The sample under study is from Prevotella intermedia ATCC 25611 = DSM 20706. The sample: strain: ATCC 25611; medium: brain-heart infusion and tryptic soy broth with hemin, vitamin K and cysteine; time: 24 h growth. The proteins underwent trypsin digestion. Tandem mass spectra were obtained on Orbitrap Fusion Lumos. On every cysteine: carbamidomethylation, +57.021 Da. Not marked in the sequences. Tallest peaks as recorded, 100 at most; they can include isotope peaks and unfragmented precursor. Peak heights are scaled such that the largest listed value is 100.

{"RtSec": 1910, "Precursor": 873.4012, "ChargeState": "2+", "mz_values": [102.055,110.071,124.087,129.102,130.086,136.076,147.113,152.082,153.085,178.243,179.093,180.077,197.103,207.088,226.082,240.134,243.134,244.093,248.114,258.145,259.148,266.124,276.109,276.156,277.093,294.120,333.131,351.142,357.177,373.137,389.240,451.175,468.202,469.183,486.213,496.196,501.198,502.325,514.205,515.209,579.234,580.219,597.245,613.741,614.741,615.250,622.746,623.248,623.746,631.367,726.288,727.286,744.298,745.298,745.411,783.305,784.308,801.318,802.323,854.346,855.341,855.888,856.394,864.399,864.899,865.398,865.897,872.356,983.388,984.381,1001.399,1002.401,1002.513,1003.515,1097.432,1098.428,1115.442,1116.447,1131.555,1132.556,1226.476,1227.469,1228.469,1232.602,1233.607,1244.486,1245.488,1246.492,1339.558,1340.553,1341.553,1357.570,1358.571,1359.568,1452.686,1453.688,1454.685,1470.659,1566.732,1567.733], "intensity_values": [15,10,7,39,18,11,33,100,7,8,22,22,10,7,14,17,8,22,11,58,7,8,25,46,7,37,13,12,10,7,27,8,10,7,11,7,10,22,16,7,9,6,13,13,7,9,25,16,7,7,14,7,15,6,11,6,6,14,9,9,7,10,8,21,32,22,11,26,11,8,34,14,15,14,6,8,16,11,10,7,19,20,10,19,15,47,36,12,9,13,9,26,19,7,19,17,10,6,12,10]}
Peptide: (ac)-HNGYTEGAENELIEK (likely)
Peak labels:
  147.113 y1 +K
  276.156 y2 +E
  389.240 y3 +I
  502.325 y4 +L
  631.367 y5 +E
  745.411 y6 +N
  1002.513 y9 +GAE
  1131.555 y10 +E
  1232.602 y11 +T
  1452.686 y13 +GY
  1566.732 y14 +N
  180.077 b1 +(ac)-H
  294.120 b2 +N
  351.142 b3 +G
  514.205 b4 +Y
  615.250 b5 +T
  744.298 b6 +E
  801.318 b7 +G
  1001.399 b9 +AE
  501.198 b9++
  1115.442 b10 +N
  1244.486 b11 +E
  622.746 b11++
  1357.570 b12 +L
  1470.659 b13 +I
  129.102 y1-H2O
  130.086 y1-NH3
  258.145 y2-H2O
  276.109 b2-H2O
  277.093 b2-NH3
  333.131 b3-H2O
  496.196 b4-H2O
  597.245 b5-H2O
  726.288 b6-H2O
  783.305 b7-H2O
  854.346 b8-H2O
  983.388 b9-H2O
  1097.432 b10-H2O
  1226.476 b11-H2O
  1227.469 b11-NH3
  613.741 b11-H2O++
  1339.558 b12-H2O
  1340.553 b12-NH3
  152.082 a1
  266.124 a2
  486.213 a4
  864.399 precursor-H2O++
  864.899 precursor-NH3++
  226.082 internal EN-H2O
  243.134 internal EL
  244.093 internal EN
  357.177 internal NEL
  373.137 internal ENE
  102.055 imm E
  110.071 imm H
  136.076 imm Y
  153.085 a1 iso1
  259.148 y2-H2O iso1
  515.209 b4 iso1
  623.248 b11++ iso1
  623.746 b11++ iso2
  727.286 b6-H2O iso1
  745.298 b6 iso1
  802.323 b7 iso1
  855.341 b8-H2O iso1
  865.398 precursor-NH3++ iso1
  865.897 precursor-NH3++ iso2
  1002.401 b9 iso1
  1003.515 y9 iso1
  1098.428 b10-H2O iso1
  1116.447 b10 iso1
  1132.556 y10 iso1
  1228.469 b11-NH3 iso1
  1233.607 y11 iso1
  1245.488 b11 iso1
  1246.492 b11 iso2
  1341.553 b12-NH3 iso1
  1358.571 b12 iso1
  1359.568 b12 iso2
  1453.688 y13 iso1
  1454.685 y13 iso2
  1567.733 y14 iso1